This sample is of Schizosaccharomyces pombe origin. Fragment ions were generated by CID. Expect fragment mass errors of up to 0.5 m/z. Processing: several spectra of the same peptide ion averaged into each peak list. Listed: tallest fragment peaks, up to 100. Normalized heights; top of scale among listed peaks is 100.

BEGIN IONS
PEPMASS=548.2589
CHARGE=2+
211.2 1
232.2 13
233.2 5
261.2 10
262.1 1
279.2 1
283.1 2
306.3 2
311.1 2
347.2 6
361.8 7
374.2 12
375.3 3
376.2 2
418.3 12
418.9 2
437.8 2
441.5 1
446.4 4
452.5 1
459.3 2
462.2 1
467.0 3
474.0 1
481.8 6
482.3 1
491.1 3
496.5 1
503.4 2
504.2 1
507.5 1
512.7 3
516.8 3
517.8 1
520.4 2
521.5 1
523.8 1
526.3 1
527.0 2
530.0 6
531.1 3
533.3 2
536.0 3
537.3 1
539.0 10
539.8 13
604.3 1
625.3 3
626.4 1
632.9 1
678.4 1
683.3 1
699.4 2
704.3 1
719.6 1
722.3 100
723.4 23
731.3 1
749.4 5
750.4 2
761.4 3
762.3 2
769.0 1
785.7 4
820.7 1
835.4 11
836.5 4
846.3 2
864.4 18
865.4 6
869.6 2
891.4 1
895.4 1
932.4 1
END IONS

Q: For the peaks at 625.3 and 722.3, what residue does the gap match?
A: The match is proline (P): gap 97.0, residue mass 97.1.

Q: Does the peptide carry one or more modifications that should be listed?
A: Modifications to report: none.

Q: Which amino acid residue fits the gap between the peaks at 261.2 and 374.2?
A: Spacing 113.0 -> leucine or isoleucine (L/I), residue mass 113.1.

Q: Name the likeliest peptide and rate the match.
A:
1. YPIPYDDGR (confidence 99%)

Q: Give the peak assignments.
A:
mz,ion
232.2,y2
261.2,b2
347.2,y3
361.8,y6(2+)
374.2,b3
375.3,b3+i
418.3,y7(2+)
467.0,y8(2+)
539.0,prec-18(2+)
625.3,y5
626.4,y5+i
722.3,y6
723.4,y6+i
749.4,b6
750.4,b6+i
835.4,y7
864.4,b7
865.4,b7+i